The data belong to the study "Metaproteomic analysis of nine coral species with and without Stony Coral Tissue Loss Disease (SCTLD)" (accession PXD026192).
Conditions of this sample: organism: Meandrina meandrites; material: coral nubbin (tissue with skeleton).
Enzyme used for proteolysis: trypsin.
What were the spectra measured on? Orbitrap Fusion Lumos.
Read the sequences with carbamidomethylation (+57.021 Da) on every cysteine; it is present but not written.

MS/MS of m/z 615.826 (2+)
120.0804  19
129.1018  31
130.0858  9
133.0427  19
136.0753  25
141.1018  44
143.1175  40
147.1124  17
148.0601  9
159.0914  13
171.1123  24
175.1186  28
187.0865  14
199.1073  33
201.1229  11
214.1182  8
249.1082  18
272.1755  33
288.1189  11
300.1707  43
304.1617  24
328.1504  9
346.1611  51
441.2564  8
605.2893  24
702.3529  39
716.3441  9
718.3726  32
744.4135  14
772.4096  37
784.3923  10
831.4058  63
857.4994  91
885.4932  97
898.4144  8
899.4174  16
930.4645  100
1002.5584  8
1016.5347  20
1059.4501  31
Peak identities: y1 (148.0601) | y2 (249.1082) | y3 (346.1611) | b2 (171.1123) | b4 (441.2564) | b7 (772.4096) | b8 (885.4932) | y3-H2O (328.1504) | a2 (143.1175) | a7 (744.4135) | a8 (857.4994) | immonium Y (136.0753)
Putative IDs: {"LGNRPAYLPTE": "very strong"}
Modifications: none
Chemical formula: C55H87N15O17
Theoretical neutral mass: 1229.6404 Da
Share of listed intensity explained: 37%
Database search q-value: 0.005
Termini: one end was not made by the enzyme